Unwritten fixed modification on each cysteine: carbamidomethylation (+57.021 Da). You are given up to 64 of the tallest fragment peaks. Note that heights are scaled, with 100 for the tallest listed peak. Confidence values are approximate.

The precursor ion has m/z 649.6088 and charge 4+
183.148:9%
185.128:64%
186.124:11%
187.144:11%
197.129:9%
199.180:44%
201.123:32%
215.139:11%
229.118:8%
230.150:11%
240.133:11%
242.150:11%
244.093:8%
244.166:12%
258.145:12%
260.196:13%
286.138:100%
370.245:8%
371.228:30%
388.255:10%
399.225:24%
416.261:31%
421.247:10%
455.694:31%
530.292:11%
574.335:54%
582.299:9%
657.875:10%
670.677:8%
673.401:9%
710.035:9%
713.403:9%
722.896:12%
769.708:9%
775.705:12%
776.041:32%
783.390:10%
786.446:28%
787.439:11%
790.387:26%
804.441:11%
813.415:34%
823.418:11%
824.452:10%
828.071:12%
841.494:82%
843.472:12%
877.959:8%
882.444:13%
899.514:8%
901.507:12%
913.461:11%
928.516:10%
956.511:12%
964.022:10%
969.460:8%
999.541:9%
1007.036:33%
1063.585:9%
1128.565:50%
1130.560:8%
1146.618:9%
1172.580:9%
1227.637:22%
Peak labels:
| m/z | ion |
|---|---|
| 260.20 | y(2)+ +LK |
| 388.26 | y(3)+ +Q |
| 574.34 | y(4)+ +W |
| 673.40 | y(5)+ +V |
| 841.49 | y(7)+ +PA |
| 421.25 | y(7)++ |
| 956.51 | y(8)+ +D |
| 1128.57 | y(10)+ +GD |
| 1227.64 | y(11)+ +V |
| 1007.04 | y(20)++ |
| 1063.59 | y(21)++ +I |
| 804.44 | y(24)+++ +GDL |
| 185.13 | b(2)+ +AL |
| 242.15 | b(3)+ +G |
| 877.96 | b(19)++ |
| 370.25 | y(3)-H2O+ |
| 371.23 | y(3)-NH3+ |
| 824.45 | b(9)-H2O+ |
| 286.14 | internal-LGD |
| 399.23 | internal-LGDL |
| 582.30 | internal-PAVWQ |
Suggested sequence: ALGDLISATKAAAGKVGDDPAVWQLK [fairly high]
Calculated monoisotopic mass: 2594.4068 Da
Precursor error: -0.3 ppm
Intensity explained: 48%
Bond coverage: 12 of 25
Organism: Homo sapiens

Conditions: Origin (species): Homo sapiens. Conditions of this sample: clinical group: rheumatoid arthritis; material: CD14+ monocytes; method: LC-MS/MS Q Exactive. The digest was prepared with trypsin. Fragmentation was done with HCD.